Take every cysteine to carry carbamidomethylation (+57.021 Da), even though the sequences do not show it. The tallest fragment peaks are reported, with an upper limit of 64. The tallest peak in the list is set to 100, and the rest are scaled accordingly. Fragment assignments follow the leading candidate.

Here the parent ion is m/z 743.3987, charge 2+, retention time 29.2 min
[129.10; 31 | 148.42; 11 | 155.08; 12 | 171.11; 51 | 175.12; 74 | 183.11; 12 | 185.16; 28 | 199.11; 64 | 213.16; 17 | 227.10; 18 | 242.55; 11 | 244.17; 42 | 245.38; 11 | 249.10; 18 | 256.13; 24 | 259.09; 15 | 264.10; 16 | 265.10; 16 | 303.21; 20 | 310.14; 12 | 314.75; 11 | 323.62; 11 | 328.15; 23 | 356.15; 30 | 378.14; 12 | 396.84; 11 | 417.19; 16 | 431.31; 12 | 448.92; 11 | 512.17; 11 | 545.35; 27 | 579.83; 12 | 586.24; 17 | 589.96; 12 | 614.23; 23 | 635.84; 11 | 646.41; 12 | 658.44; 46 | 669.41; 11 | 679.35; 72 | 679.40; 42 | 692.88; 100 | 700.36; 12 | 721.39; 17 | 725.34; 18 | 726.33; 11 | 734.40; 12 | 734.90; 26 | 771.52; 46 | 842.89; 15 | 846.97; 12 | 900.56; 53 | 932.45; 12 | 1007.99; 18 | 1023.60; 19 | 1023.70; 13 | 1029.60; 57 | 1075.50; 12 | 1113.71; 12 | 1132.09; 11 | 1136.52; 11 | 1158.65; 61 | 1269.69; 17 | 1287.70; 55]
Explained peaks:
171.11  a(2)
175.12  y(1)
199.11  b(2)
227.10  internal PE
259.09  internal EE
303.21  y(2)
310.14  b(3)-H2O
328.15  b(3)
356.15  internal PEE
431.31  y(3)
545.35  y(4)
579.83  y(9)^2+
586.24  b(5)
614.23  internal PEEEE
635.84  y(10)-NH3^2+
658.44  y(5)
692.88  y(11)^2+
734.40  p-H2O^2+
771.52  y(6)
900.56  y(7)
1029.60  y(8)
1158.65  y(9)
1269.69  y(10)-H2O
1287.70  y(10)
Call: TPEEEEILNKKR [0.99]
Modified residues: none
Monoisotopic mass: 1484.7835 Da
Precursor mass error: -0.4 ppm
Matched intensity: 55%
Neutral mass: 1484.783 Da
Stretches of unproven order: none

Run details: Species sampled: Homo sapiens. Conditions of this sample: clinical group: histologically normal; time: fetal; material: ovary; extract: basic reversed-phase peptide fractionation; method: basic reversed-phase fractionation, LTQ Orbitrap Elite; fraction: 23. Spectra were acquired by HCD fragmentation.